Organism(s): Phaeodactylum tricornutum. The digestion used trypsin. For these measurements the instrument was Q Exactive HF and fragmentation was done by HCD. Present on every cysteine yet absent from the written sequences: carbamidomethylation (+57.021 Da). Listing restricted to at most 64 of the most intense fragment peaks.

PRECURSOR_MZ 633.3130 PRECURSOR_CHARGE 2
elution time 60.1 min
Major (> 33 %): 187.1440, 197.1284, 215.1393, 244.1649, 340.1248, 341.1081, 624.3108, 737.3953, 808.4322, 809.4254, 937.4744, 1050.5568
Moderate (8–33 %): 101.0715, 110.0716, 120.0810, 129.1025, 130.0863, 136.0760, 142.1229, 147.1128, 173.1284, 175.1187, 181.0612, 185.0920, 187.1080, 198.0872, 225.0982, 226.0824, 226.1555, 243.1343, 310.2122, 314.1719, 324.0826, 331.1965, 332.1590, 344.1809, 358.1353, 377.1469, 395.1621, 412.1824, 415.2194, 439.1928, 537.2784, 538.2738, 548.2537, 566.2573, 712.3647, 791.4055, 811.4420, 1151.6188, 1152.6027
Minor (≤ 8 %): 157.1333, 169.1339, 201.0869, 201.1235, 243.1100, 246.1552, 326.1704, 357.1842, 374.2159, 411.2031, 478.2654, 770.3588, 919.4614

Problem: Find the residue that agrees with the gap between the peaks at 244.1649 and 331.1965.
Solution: Spacing 87.0316 -> serine (S), residue mass 87.0320.

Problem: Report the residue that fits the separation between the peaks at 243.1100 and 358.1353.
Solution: Peak-to-peak difference 115.0253; matches aspartate (D), residue mass 115.0269.

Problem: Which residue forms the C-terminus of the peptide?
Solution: Lysine, symbol K.

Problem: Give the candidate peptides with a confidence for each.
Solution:
  QNDVPSFFSPK [confident]

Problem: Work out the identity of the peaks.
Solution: a_1 = 101.0715, imm. F = 120.0810, y_1-H2O = 129.1025, y_1-NH3 = 130.0863, y_1 = 147.1128, b_2-H2O = 225.0982, b_2-NH3 = 226.0824, y_2-H2O = 226.1555, b_2 = 243.1100, y_2 = 244.1649, y_3-NH3 = 314.1719, y_3 = 331.1965, int(PSF) = 332.1590, b_3-H2O = 340.1248, b_3-NH3 = 341.1081, b_3 = 358.1353, b_4-H2O = 439.1928, y_4 = 478.2654, int(PSFFS) = 566.2573, p-H2O(2+) = 624.3108, y_6 = 712.3647, y_7-H2O = 791.4055, y_7 = 809.4254

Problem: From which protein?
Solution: Uncharacterized protein (PHATR_46709, B5Y3J3), residues 275 to 285.

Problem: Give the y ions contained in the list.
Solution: y1, y2, y3, y4, y6 and y7.

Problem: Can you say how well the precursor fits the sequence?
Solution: Since the calculated m/z is 633.3117, the error works out to +2.1 ppm.

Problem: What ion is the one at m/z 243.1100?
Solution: The annotation at m/z 243.1100 is b_2, which stands for the first 2 residues (QN), charge 1+.